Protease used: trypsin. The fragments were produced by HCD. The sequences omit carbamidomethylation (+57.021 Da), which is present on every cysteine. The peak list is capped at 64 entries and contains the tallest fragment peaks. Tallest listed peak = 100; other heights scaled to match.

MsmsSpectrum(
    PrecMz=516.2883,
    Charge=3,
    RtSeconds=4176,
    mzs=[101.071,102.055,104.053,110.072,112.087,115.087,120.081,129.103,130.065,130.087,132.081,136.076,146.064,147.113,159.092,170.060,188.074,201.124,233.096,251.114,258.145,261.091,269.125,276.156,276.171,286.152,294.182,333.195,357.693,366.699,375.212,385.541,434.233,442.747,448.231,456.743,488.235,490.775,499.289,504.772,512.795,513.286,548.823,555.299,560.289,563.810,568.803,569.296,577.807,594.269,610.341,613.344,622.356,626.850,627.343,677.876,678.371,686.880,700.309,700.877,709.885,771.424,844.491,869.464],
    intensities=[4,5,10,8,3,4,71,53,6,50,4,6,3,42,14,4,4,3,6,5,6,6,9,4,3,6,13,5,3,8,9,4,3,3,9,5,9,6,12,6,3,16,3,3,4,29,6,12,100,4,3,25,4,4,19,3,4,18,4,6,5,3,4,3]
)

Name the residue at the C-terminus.
Lysine, symbol K.

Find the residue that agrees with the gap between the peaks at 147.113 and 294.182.
A residue mass of 147.068, that of phenylalanine (F), matches the observed gap of 147.069.

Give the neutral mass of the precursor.
1545.843 Da [(m/z − 1.00728) × 3].

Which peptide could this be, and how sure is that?
* ERIGHRYIEVFK [0.99]

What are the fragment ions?
y1 at 147.113, y2 at 294.182, b2 at 286.152, b6^2+ at 375.212, b7^2+ at 456.743, b8^2+ at 513.286, b9^2+ at 577.807, b10^2+ at 627.343, b11^2+ at 700.877, y1-18 at 129.103, y1-17 at 130.087, y2-18 at 276.171, y10-18^2+ at 622.356, b2-17 at 269.125, b6-17^2+ at 366.699, b7-17^2+ at 448.231, b8-17^2+ at 504.772, b9-18^2+ at 568.803, b9-17^2+ at 569.296, a1 at 102.055, immonium H at 110.072, immonium R-17 at 112.087, immonium F at 120.081, immonium Y at 136.076

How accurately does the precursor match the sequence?
The calculated m/z comes out at 516.2878, for an error of +1.0 ppm.

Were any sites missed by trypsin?
2 (after R2 and R6).

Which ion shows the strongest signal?
What appears at m/z 577.807 is b9^2+, namely the first 9 residues (ERIGHRYIE), charge 2+.

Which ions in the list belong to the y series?
y1 and y2.